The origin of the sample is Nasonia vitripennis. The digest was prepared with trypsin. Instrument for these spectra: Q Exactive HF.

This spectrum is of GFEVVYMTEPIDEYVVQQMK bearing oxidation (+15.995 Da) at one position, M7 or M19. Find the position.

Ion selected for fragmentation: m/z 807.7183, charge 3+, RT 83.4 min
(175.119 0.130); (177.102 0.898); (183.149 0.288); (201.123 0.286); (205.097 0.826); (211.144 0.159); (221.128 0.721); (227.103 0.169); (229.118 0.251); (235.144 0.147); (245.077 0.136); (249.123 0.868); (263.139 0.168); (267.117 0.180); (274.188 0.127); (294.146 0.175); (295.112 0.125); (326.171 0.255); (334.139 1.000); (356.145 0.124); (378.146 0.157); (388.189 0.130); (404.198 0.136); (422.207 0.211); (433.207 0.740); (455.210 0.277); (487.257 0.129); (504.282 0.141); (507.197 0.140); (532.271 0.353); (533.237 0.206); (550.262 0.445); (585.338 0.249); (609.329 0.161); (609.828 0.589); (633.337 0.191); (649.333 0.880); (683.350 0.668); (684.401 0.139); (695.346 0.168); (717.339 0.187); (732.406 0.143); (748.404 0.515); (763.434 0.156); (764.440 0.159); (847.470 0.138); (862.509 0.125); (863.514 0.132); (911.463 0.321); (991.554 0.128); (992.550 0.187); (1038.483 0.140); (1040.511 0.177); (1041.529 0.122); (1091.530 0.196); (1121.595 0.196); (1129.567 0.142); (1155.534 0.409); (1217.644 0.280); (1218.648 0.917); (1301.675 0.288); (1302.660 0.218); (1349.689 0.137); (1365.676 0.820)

The modification is assigned to M19: GFEVVYMTEPIDEYVVQQM(ox)K. Agreement with y5 at 649.333, y11²⁺ at 683.350 and y11 at 1365.676 is found for M19 but not for M7.

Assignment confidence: 0.99
Peak annotations:
ion	m/z
a2	177.102
internal PI-CO	183.149
internal EV-CO	201.123
b2	205.097
internal PI	211.144
internal EP	227.103
internal EV	229.118
internal VY-CO	235.144
internal DE	245.077
internal VY	263.139
internal YM-CO	267.117
y2	294.146
internal YM	295.112
internal PID	326.171
b3	334.139
y3-H2O	404.198
y3	422.207
b4	433.207
internal EPID	455.210
a5	504.282
b5	532.271
y4-NH3	533.237
y4	550.262
y5-CH4SO	585.338
y5	649.333
y11²⁺	683.350
y6-CH4SO	684.401
b6	695.346
internal PIDEYV	717.339
y6	748.404
y7-CH4SO	847.470
y7	911.463
y8	1040.511
y9-CH4SO	1091.530
y9	1155.534
y11-CH4SO	1301.675
y11	1365.676